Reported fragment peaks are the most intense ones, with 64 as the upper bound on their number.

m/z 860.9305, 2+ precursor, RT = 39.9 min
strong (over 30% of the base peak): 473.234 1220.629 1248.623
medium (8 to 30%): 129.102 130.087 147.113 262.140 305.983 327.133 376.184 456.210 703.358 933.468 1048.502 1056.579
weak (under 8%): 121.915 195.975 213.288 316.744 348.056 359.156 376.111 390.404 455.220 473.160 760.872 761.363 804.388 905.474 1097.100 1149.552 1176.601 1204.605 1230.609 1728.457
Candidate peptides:
1. LSN(deam)GVSGRFETVPNDK | near certain
Calculated mass: 1719.8428 Da
Bond coverage: 9 of 15
Taxon: Clostridioides difficile
Neutral mass: 1719.846 Da
Ions assigned:
473.234 → y4
1248.623 → b12
1220.629 → a12
703.358 → y13 2+
327.133 → PND internal
262.140 → y2
129.102 → y1-H2O
456.210 → y4-NH3
1048.502 → b10
147.113 → y1
130.087 → y1-NH3
376.184 → y3
760.872 → y14 2+
804.388 → y15 2+
1149.552 → b11
1230.609 → b12-H2O
359.156 → y3-NH3

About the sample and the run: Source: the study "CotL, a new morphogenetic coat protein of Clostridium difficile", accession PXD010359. The origin of the sample is Clostridioides difficile 630. Spore protein pellets in 8 M urea/100 mM NH4HCO3, sonicated, reduced (TCEP), alkylated (iodoacetamide), digested with Lys-C then trypsin, C18 desalted; nLC-1000 coupled to Q Exactive HF, DDA. Conditions of this sample: strain: 630; material: spores; extract: total spore proteins, urea 8 M. Digestion protease: trypsin. Spectra were recorded on Q Exactive HF using HCD fragmentation.